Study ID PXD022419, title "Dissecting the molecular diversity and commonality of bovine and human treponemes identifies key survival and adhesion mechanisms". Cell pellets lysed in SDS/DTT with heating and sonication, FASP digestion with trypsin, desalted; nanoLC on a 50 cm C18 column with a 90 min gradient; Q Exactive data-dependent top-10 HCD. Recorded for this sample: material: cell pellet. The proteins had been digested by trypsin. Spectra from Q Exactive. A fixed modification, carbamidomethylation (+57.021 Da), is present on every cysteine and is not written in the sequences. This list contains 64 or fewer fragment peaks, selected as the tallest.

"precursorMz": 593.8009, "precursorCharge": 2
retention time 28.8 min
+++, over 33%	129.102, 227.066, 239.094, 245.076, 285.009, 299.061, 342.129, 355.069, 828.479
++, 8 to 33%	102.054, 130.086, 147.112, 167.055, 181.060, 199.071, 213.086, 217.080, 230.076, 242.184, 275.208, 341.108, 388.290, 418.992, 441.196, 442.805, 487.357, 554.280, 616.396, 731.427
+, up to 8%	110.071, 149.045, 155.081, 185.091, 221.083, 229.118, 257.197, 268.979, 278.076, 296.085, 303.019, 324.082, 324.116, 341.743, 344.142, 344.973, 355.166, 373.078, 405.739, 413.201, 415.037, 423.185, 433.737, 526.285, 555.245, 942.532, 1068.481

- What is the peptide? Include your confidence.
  {"EDNPDEVLKK": "99%"}

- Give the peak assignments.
  y(1) at 147.112, y(2) at 275.208, y(3) at 388.290, y(4) at 487.357, y(5) at 616.396, y(6) at 731.427, y(7) at 828.479, y(8) at 942.532, b(2) at 245.076, y(1)-H2O at 129.102, y(1)-NH3 at 130.086, y(2)-H2O at 257.197, y(7)-H2O^2+ at 405.739, b(2)-H2O at 227.066, b(3)-H2O at 341.108, a(1) at 102.054, a(2) at 217.080, int. PDE-H2O at 324.116, int. PDE at 342.129, int. DEV at 344.142, int. PDEV at 441.196, int. PDEVL at 554.280

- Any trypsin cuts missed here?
  The peptide has 1, after K9.

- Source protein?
  Cytidylate kinase (cmk, A0AA87NSD3, Treponema medium), residues 728 to 737.

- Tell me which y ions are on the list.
  y1, y2, y3, y4, y5, y6, y7 and y8.